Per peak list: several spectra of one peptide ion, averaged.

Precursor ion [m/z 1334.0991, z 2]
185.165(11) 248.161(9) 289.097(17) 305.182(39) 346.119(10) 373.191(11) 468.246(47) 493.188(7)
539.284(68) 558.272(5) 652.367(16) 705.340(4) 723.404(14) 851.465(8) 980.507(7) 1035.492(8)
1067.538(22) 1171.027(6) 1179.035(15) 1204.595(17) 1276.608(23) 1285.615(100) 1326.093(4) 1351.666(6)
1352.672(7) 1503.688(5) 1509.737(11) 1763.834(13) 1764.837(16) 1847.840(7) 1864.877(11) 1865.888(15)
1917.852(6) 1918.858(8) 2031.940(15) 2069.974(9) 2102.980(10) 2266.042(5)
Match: VIC[+57.0215]QGFTGS[+79.9663]QGTFHSEQAIAYGTK
Assignment confidence: 70%
Alternative assignments: VIC[+57.0215]QGFT[+79.9663]GSQGTFHSEQAIAYGTK (20%)
Annotated peaks for the first candidate:
185.165(11) [a2] 248.161(9) [y2] 289.097(17) [internal C[+57.0215]Q] 305.182(39) [y3] 346.119(10) [internal C[+57.0215]QG] 373.191(11) [b3] 468.246(47) [y4] 493.188(7) [internal C[+57.0215]QGF]
539.284(68) [y5] 558.272(5) [b5] 652.367(16) [y6] 705.340(4) [b6] 723.404(14) [y7] 851.465(8) [y8] 980.507(7) [y9] 1035.492(8) [unknown]
1067.538(22) [y10] 1171.027(6) [unknown] 1179.035(15) [y22-H3PO4++] 1204.595(17) [y11] 1276.608(23) [unknown] 1285.615(100) [unknown] 1326.093(4) [unknown] 1351.666(6) [y12]
1352.672(7) [y12 13C] 1503.688(5) [unknown] 1509.737(11) [y14] 1763.834(13) [y17-H3PO4] 1764.837(16) [y17-H3PO4 13C] 1847.840(7) [unknown] 1864.877(11) [y18-H3PO4] 1865.888(15) [y18-H3PO4 13C]
1917.852(6) [b18-H3PO4] 1918.858(8) [b18-H3PO4 13C] 2031.940(15) [unknown] 2069.974(9) [unknown] 2102.980(10) [unknown] 2266.042(5) [unknown]

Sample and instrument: Biological source: Escherichia coli. Fragmentation was done with HCD.